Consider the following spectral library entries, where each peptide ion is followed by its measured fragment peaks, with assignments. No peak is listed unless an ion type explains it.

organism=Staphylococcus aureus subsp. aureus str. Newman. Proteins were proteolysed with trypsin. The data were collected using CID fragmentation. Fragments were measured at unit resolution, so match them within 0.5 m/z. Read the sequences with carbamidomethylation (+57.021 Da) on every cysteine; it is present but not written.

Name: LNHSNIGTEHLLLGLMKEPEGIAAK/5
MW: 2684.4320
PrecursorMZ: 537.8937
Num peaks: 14
459.30 10 y5
471.73 8 y9^2+
566.24 10 b5
622.48 35 y12^2+
650.98 22 y18^3+
656.58 11 b12-H2O^2+
665.51 19 b12^2+
669.95 100 y19^3+
679.12 23 y13^2+
685.46 12 y7
686.38 6 y7 M+1
707.53 9 y20^3+
750.59 18 b14^2+
814.51 8 y8
Probability: 0.99